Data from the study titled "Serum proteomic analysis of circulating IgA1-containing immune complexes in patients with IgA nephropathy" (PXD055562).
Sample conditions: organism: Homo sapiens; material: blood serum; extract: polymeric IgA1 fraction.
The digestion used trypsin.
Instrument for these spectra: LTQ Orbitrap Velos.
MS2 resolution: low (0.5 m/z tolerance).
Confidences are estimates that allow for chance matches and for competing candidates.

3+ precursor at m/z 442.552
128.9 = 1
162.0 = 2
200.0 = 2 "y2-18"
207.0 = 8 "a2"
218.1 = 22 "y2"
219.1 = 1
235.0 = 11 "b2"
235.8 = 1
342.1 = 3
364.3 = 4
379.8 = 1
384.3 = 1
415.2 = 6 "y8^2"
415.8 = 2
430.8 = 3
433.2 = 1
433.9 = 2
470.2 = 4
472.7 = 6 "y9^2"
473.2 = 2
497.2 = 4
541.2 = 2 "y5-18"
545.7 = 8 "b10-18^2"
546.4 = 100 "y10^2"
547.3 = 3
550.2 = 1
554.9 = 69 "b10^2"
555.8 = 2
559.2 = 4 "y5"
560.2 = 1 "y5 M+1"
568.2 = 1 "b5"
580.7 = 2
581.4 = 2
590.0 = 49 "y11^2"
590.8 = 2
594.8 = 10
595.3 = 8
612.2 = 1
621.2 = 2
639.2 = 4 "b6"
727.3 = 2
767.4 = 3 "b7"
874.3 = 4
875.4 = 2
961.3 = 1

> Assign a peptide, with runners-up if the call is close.
1. FSFDAAKPEDAK, 0.99

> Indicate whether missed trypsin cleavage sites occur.
No missed sites.

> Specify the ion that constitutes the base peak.
Peak m/z 546.4 -> y10^2: the last 10 residues (FDAAKPEDAK), charge 2+.

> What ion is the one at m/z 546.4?
m/z 546.4 represents y10^2, namely the last 10 residues (FDAAKPEDAK), charge 2+.